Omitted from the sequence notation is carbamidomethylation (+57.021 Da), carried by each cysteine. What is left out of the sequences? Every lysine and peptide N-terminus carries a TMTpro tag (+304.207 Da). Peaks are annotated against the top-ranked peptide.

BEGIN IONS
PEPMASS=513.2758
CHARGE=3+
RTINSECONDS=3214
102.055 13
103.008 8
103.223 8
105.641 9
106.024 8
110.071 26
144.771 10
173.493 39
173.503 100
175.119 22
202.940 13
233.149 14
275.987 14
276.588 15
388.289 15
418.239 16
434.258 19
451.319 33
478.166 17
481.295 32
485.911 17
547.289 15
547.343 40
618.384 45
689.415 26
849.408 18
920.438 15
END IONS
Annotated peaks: 102.055 -> immonium E | 175.119 -> y1 | 418.239 -> y4 | 434.258 -> b1 | 547.289 -> y5 | 547.343 -> b2 | 618.384 -> b3 | 689.415 -> b4 | 849.408 -> y8 | 920.438 -> y9
First choice: Q(deam)IAASSQESVGR (0.99)
Mods: deamidation on Q1
Calculated monoisotopic mass: 1536.8068 Da
Precursor error: -0.8 ppm
Matched intensity: 38%
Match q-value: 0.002
Species: Mus musculus
Residues whose order the peaks leave open: S5-Q7, S9-G11

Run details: Sample species: Mus musculus. The proteins underwent trypsin digestion. Fragmentation was carried out by HCD, with Orbitrap Fusion as the instrument.